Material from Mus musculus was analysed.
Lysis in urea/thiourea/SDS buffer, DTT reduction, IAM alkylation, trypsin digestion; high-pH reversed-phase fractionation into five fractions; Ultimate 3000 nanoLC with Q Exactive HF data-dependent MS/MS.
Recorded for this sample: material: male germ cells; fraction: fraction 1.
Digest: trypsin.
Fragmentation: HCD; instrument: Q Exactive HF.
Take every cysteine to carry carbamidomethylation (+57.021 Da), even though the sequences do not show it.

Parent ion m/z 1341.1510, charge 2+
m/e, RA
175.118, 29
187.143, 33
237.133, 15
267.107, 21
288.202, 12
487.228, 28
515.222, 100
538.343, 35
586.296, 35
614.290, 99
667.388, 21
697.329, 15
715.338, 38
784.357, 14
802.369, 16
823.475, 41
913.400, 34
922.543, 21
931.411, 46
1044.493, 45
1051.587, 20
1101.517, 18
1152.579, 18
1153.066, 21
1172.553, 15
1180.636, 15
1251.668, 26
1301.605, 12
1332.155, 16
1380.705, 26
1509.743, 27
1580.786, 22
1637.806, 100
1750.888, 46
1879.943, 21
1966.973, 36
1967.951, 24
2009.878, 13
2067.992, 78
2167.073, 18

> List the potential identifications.
TFEHVTSEIGAEEAEEVGVEHLLR, 0.99

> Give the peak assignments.
515.222 -> b4, 1637.806 -> y15, 614.290 -> b5, 2067.992 -> y19, 1750.888 -> y16, 931.411 -> b8, 1044.493 -> b9, 823.475 -> y7, 715.338 -> b6, 1966.973 -> y18, 538.343 -> y4, 586.296 -> a5, 913.400 -> b8-H2O, 175.118 -> y1, 487.228 -> a4, 1509.743 -> y13, 1251.668 -> y11, 1380.705 -> y12, 1580.786 -> y14, 267.107 -> int. EH, 922.543 -> y8, 1879.943 -> y17, 667.388 -> y5, 1051.587 -> y9, 1152.579 -> y21^2, 2167.073 -> y20, 1101.517 -> b10, 802.369 -> b7, 1332.155 -> p-H2O^2, 697.329 -> b6-H2O, 237.133 -> int. HV, 1180.636 -> y10, 1172.553 -> b11, 784.357 -> b7-H2O, 288.202 -> y2, 1301.605 -> b12

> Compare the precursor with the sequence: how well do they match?
Calculated m/z 1341.1563 implies an error of -3.9 ppm.